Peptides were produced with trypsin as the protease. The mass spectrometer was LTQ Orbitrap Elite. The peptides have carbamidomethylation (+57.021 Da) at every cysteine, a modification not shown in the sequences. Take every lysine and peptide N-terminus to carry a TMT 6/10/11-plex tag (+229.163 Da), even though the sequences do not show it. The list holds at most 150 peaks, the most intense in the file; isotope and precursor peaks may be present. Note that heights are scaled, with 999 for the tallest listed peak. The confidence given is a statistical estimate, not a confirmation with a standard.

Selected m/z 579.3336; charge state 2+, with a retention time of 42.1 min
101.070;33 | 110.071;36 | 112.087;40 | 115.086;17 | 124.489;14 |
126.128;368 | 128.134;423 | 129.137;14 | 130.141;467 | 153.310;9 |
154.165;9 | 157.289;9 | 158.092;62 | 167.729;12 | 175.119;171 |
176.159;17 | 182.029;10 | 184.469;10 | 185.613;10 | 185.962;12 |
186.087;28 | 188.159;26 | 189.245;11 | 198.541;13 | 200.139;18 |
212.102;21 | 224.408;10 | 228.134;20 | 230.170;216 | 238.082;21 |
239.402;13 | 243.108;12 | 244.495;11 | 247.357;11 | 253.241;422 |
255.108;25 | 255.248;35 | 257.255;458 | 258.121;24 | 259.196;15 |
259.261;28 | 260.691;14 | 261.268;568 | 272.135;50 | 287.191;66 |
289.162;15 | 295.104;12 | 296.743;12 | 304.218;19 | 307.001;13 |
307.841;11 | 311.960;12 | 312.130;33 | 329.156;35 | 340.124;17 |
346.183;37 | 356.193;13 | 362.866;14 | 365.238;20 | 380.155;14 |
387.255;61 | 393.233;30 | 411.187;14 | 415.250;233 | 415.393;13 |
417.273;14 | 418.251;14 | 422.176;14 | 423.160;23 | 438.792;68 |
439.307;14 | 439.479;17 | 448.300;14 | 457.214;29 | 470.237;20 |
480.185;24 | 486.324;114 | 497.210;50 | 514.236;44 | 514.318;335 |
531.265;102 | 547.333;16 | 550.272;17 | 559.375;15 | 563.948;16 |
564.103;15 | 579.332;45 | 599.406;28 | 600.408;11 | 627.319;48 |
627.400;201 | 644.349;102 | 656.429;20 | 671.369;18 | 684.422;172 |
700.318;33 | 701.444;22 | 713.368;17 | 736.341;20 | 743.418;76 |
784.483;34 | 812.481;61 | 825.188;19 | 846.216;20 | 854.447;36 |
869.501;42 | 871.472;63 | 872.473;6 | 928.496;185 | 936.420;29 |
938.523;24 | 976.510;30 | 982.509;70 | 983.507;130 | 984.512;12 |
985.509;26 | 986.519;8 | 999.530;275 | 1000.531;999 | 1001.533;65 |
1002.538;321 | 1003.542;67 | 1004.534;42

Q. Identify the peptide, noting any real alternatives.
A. GQVLGQGNR
Estimated confidence: confident
Runners-up: none found

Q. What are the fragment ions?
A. 175.119 y1 | 289.162 y2 | 346.183 y3 | 531.265 y5 | 644.349 y6 | 743.418 y7 | 871.472 y8 | 287.191 b1 | 415.250 b2 | 514.318 b3 | 627.400 b4 | 684.422 b5 | 812.481 b6 | 869.501 b7 | 158.092 y1-NH3 | 272.135 y2-NH3 | 329.156 y3-NH3 | 457.214 y4-NH3 | 514.236 y5-NH3 | 627.319 y6-NH3 | 854.447 y8-NH3 | 259.196 a1 | 387.255 a2 | 486.324 a3 | 599.406 a4 | 656.429 a5 | 784.483 a6 | 579.332 prec++ | 243.108 int(GQG) | 356.193 int(LGQG) | 101.070 imm Q | 112.087 imm R-NH3 | 230.170 cleaved tag | 126.128 reporter ion | 128.134 reporter ion | 129.137 reporter ion | 130.141 reporter ion | 600.408 a4 M+1 | 872.473 y8 M+1

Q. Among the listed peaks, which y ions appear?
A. y1, y2, y3, y5, y6, y7 and y8.